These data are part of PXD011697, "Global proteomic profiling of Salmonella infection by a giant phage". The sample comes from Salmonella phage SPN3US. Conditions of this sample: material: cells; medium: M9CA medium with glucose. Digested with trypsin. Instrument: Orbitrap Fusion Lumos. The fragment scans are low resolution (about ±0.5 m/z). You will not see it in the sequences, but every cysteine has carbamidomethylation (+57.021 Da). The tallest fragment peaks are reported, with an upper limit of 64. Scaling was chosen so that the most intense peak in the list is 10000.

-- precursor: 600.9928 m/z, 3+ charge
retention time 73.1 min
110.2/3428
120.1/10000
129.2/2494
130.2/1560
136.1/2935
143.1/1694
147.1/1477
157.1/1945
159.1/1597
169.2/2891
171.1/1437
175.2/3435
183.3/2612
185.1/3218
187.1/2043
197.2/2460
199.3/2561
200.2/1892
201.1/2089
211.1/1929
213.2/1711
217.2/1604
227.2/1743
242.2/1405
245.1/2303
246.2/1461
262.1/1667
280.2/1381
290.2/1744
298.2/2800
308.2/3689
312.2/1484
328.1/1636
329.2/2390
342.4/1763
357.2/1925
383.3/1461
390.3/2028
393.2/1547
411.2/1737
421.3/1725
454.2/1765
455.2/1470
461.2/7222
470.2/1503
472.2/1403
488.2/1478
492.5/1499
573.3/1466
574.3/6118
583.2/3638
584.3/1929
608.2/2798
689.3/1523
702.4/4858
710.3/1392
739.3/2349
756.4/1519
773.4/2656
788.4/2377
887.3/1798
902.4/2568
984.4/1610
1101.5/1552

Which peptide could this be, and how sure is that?
1. AAFPLSLAQEAQIAQSR - secure

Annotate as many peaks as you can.
ion	m/z
imm. F	120.1
b2	143.1
y1	175.2
y2-NH3	245.1
y2	262.1
b3	290.2
y3	390.3
y4	461.2
a5	472.2
y5	574.3
y6	702.4
y14²⁺ or y7-NH3	756.4
y7	773.4
y8	902.4
y10	1101.5

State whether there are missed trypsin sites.
It has none.

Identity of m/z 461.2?
The ion at m/z 461.2 is y4, corresponding to the last 4 residues (AQSR), charge 1+.